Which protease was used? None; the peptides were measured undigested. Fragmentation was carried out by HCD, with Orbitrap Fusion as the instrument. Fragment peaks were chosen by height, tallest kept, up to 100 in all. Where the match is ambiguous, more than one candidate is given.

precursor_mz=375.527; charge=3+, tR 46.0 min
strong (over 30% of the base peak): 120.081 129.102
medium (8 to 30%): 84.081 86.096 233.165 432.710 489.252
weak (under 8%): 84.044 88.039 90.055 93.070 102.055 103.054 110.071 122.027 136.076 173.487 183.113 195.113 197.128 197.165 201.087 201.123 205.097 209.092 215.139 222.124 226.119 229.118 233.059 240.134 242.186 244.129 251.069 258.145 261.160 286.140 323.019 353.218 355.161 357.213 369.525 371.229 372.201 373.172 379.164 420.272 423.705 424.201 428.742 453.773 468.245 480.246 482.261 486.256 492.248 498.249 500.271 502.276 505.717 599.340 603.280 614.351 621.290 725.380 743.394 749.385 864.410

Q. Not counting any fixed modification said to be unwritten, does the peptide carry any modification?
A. No.

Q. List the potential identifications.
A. FLDKELKEC
How sure: very strong
Lower-ranked matches: none in contention

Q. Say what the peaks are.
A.
m/z 84.044: imm E-H2O
m/z 84.081: imm K-NH3
m/z 86.096: imm L/I
m/z 88.039: imm D
m/z 102.055: imm E
m/z 120.081: imm F
m/z 122.027: y1
m/z 201.123: internal-LD-CO
m/z 229.118: internal-LD
m/z 233.059: y2-H2O
m/z 233.165: a2
m/z 240.134: internal-KE-H2O
m/z 242.186: internal-LK
m/z 244.129: b4-NH3(2+)
m/z 251.069: y2
m/z 258.145: internal-KE
m/z 261.160: b2
m/z 353.218: internal-KEL-H2O
m/z 355.161: internal-DKE-H2O
m/z 357.213: internal-LDK
m/z 369.525: precursor-H2O(3+)
m/z 371.229: internal-KEL
m/z 373.172: internal-DKE
m/z 379.164: y3
m/z 423.705: y7-H2O(2+)
m/z 424.201: y7-NH3(2+)
m/z 432.710: y7(2+)
m/z 480.246: y8-H2O(2+)
m/z 486.256: internal-LDKE
m/z 489.252: y8(2+)
m/z 492.248: y4
m/z 500.271: internal-ELKE
m/z 502.276: b8(2+)
m/z 603.280: y5-H2O
m/z 621.290: y5
m/z 749.385: y6
m/z 864.410: y7